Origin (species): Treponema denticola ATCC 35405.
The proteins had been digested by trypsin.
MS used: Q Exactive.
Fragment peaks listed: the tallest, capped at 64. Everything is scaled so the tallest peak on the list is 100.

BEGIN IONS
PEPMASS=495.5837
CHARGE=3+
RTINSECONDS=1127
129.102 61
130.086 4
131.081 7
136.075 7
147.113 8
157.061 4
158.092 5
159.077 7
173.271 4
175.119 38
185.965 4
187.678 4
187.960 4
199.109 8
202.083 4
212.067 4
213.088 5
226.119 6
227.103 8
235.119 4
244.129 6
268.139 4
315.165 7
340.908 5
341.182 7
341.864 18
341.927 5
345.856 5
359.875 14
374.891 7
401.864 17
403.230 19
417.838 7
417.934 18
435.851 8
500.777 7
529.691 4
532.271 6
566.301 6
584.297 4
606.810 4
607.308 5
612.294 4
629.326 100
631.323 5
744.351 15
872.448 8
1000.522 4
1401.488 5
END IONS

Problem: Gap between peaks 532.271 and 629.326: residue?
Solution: The residue matching the gap of 97.055 is proline (P), residue mass 97.053.

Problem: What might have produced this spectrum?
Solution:
1. ASNPDKKDPEVER 0.99

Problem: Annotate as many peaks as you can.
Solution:
ion	m/z
a2	131.081
y1-NH3	158.092
b2	159.077
y1	175.119
PE-CO internal	199.109
SN internal	202.083
PD internal	213.088
PE internal	227.103
DK internal	244.129
y5 2+	315.165
PDK internal	341.182
y3	403.230
y8 2+	500.777
y4	532.271
y10 2+	606.810
y10 2+ M+1	607.308
y5-NH3	612.294
y5	629.326
y6	744.351
y7	872.448

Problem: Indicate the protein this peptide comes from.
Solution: TPR domain protein (TDE_0867, Q73PD2), residues 301 to 313.